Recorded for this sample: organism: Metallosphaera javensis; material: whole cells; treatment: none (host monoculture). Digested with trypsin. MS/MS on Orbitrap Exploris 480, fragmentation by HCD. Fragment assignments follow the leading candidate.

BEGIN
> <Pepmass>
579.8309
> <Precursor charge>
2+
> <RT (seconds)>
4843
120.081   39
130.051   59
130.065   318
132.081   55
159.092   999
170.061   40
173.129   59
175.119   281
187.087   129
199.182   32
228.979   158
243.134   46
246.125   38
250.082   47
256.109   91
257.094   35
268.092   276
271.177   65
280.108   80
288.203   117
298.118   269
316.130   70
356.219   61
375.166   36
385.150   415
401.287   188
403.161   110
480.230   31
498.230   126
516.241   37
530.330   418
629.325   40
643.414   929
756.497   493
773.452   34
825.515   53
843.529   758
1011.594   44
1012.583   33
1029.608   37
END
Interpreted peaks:
175.119 y1
288.203 y2
401.287 y3
530.330 y4
643.414 y5
756.497 y6
843.529 y7
1029.608 y8
130.051 b1
316.130 b2
403.161 b3
516.241 b4
629.325 b5
271.177 y2-NH3
825.515 y7-H2O
1011.594 y8-H2O
1012.583 y8-NH3
298.118 b2-H2O
385.150 b3-H2O
498.230 b4-H2O
375.166 a3
243.134 int LE
356.219 int LLE
159.092 Imm-W
ID: (ac)-SWSLLELIR - very likely; alternatively (ac)-SWSILELLR - long shot
The I/L forms fit the peaks equally well.
Modifications: acetylation on the N-terminus; Formula: C54H87N13O15; Calculated mass: 1157.6445 Da; Mass error: +2.4 ppm; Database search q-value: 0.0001; Neutral mass: 1157.647 Da